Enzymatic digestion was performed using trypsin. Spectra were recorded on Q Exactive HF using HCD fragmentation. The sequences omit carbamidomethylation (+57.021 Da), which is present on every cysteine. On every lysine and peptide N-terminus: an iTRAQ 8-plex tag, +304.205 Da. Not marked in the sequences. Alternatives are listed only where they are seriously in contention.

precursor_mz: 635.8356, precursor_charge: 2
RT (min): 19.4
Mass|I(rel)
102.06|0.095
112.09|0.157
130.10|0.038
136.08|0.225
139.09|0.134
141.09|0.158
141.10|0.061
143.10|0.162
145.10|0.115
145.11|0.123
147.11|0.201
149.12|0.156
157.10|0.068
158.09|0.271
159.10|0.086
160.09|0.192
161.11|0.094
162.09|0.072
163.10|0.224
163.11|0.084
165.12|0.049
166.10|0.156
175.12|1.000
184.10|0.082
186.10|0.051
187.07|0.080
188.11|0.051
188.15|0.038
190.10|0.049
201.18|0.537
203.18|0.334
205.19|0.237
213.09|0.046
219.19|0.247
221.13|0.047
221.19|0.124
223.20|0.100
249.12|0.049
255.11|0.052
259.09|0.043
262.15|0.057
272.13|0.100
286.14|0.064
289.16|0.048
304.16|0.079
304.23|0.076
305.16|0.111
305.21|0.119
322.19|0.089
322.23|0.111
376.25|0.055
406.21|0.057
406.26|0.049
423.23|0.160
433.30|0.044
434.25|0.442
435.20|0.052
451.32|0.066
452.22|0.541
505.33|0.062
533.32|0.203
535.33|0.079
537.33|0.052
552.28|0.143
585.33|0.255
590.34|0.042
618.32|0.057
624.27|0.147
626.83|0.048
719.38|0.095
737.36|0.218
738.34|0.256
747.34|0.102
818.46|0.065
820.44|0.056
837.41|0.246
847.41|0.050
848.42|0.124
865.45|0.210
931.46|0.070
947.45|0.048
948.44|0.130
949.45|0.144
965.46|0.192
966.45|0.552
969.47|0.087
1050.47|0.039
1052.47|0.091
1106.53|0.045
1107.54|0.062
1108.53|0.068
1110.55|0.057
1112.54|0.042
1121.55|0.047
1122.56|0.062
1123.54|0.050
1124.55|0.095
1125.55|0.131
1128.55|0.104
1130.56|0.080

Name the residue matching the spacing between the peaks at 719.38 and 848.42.
Measured gap 129.04 versus residue mass 129.04: a match to glutamate (E).

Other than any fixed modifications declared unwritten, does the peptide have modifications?
None to report.

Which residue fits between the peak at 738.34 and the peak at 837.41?
Gap: 99.07 | Match: valine (V) | Residue mass: 99.07

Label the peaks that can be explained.
- y1, 175.12
- b1, 434.25
- y1-NH3, 158.09
- y6, 738.34
- y7, 837.41
- b2, 533.32
- y3, 423.23
- Imm-R-NH3, 112.09
- y4, 552.28
- b5, 848.42
- y2-NH3, 305.16
- b4, 719.38
- Imm-E, 102.06
- y2, 322.19
- b6-H2O, 931.46
- int. VGE, 286.14
- a2, 505.33
- y3-NH3, 406.21
- a5, 820.44
- a1, 406.26
- precursor-H2O++, 626.83
- b3, 590.34

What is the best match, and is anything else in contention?
EVGEETFR
Reliability: 0.90
Not ruled out: none

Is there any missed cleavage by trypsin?
None present.

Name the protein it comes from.
L-threonine dehydratase (ilvA, B0JKS6), residues 236 to 243.